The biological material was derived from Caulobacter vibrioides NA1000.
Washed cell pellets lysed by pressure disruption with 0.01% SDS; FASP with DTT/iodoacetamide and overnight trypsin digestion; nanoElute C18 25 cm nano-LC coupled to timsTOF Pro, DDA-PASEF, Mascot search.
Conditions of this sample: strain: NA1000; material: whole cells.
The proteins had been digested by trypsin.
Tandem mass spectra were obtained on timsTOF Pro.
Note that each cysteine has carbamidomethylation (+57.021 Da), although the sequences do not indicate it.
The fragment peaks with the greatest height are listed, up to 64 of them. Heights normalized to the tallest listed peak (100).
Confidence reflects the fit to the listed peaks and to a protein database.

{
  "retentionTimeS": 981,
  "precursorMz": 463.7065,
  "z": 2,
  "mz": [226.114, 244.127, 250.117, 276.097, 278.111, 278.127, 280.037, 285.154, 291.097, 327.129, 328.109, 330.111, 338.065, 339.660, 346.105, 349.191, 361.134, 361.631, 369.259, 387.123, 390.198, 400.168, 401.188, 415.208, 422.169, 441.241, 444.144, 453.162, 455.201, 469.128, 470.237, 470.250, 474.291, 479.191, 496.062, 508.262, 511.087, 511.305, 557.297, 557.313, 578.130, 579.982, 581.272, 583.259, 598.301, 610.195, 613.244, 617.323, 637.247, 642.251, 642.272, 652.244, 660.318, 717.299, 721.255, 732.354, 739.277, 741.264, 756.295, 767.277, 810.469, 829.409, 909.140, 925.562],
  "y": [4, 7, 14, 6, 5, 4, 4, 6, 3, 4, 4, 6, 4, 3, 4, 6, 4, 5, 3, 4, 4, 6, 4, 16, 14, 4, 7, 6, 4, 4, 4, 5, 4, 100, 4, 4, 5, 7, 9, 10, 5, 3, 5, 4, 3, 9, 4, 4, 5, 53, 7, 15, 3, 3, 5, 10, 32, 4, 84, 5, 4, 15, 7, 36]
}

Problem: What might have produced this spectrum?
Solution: {"GINYGCDK": 0.99}

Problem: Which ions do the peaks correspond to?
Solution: y2-H2O (244.127); internal NY-CO (250.117); internal NY (278.111); b3 (285.154); y3 (422.169); y4 (479.191); y5 (642.251); y6-NH3 (739.277); y6 (756.295)

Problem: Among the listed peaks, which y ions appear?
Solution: y3, y4, y5 and y6.

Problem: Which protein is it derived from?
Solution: Nodulation protein N (CCNA_00991, A0A0H3C8C7), residues 84 to 91.

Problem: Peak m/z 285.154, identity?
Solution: The m/z 285.154 peak is b3, meaning the first 3 residues (GIN), charge 1+.